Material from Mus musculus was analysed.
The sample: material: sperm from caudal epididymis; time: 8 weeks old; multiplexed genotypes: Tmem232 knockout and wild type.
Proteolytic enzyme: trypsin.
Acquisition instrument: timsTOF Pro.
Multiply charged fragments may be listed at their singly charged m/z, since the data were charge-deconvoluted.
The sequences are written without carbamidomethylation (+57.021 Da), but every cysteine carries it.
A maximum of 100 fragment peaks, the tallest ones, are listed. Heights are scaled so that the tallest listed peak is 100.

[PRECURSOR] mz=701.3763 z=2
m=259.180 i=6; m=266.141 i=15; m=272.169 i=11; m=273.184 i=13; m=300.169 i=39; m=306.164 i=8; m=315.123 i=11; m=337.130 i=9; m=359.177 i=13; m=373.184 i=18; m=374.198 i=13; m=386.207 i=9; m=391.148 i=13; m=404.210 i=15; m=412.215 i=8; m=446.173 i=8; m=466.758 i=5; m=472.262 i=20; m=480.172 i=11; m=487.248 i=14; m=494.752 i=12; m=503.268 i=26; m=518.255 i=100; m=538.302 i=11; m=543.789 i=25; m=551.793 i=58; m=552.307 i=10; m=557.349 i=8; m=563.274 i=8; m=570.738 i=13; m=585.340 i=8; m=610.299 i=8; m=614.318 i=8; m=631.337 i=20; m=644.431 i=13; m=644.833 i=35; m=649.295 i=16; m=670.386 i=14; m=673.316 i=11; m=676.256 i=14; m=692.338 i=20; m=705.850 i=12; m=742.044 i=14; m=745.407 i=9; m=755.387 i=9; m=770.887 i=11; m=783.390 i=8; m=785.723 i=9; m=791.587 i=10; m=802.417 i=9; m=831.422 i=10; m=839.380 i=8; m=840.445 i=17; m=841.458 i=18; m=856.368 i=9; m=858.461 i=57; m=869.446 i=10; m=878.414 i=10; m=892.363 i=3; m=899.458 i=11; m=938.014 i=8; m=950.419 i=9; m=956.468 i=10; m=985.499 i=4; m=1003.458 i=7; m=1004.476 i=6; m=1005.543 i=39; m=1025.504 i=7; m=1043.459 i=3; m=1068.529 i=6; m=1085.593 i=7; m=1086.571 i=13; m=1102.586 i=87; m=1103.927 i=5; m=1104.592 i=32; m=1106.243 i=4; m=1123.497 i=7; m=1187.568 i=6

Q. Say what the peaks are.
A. b2 at 300.169 | PFQ internal at 373.184 | y4 at 404.210 | y9-NH3 2+ at 494.752 | y9 2+ at 503.268 | y5 at 518.255 | y10 2+ at 551.793 | PFQVI internal at 585.340 | y6 at 631.337 | y11 2+ at 644.833 | y8-H2O at 840.445 | y8 at 858.461 | y10 at 1102.586

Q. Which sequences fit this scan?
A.
  LWPFQVINEAGK (99%)